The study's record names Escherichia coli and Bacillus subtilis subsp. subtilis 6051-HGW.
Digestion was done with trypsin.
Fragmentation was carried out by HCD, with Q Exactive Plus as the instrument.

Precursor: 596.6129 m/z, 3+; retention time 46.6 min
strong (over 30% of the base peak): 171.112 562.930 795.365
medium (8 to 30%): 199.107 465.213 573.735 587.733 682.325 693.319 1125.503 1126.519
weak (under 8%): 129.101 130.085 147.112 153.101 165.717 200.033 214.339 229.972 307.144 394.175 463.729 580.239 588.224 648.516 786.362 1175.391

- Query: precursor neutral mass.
  1786.817 Da, which is the difference m/z − 1.00728 multiplied by 3.

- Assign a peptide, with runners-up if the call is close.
  TPPEERDQAAIDASC[+57.0215]K
How sure: 99%

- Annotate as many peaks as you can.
  129.10 -> y(1)-H2O, 130.09 -> y(1)-NH3, 147.11 -> y(1), 171.11 -> a(2), 199.11 -> b(2), 307.14 -> y(2), 394.18 -> y(3), 465.21 -> y(4), 562.93 -> y(15)^3, 580.24 -> y(5), 693.32 -> y(6), 786.36 -> y(14)-H2O^2, 795.37 -> y(14)^2